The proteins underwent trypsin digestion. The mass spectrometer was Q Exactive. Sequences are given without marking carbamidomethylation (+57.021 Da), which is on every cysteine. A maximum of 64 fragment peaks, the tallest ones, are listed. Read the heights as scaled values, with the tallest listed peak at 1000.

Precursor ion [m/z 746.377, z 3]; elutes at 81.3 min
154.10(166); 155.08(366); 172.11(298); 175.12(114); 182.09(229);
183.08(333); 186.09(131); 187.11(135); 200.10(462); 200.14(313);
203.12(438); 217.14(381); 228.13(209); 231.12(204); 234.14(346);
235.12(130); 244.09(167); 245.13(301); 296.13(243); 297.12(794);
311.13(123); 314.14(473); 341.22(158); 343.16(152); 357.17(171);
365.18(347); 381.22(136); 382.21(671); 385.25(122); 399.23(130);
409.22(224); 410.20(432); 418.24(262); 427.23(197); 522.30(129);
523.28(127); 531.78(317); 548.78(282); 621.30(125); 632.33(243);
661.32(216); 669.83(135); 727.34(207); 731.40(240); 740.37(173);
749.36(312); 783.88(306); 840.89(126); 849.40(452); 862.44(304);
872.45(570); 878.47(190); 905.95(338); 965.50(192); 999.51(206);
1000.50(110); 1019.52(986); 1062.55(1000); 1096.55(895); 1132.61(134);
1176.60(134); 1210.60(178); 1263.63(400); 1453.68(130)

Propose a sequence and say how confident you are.
  QANIIMLDQNPHIQQQMSK, probability 99%

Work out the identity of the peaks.
172.11 is a_2+, 182.09 is b_2-H2O+, 183.08 is b_2-NH3+, 186.09 is internal AN, 200.10 is b_2+, 200.14 is internal NI-CO, 217.14 is internal IM-CO, 228.13 is internal NI, 234.14 is y_2+, 235.12 is internal PH, 244.09 is internal DQ, 245.13 is internal IM, 296.13 is b_3-H2O+, 297.12 is b_3-NH3+, 314.14 is b_3+, 341.22 is internal NII, 357.17 is internal LDQ, 365.18 is y_3+, 399.23 is a_4+, 409.22 is b_4-H2O+, 410.20 is b_4-NH3+, 427.23 is b_4+, 522.30 is b_5-H2O+, 523.28 is b_5-NH3+, 548.78 is y_9++, 621.30 is y_5+, 661.32 is y_11-NH3++, 669.83 is y_11++, 727.34 is y_12++, 740.37 is p-H2O+++, 749.36 is y_6+, 783.88 is y_13++, 840.89 is y_14-NH3++, 849.40 is y_14++, 862.44 is y_7+, 905.95 is y_15++, 1096.55 is y_9+, 1210.60 is y_10+, 1453.68 is y_12+
Likely interfering peptide: MVSNPSFVVDGVSR, 2+, precursor 747.37. Ions: 175.12 is y_1+, 231.12 is b_2+, 418.24 is y_4+, 632.33 is y_6+, 731.40 is y_7+, 878.47 is y_8+, 965.50 is y_9+, 1062.55 is y_10+, 1176.60 is y_11+, 1263.63 is y_12+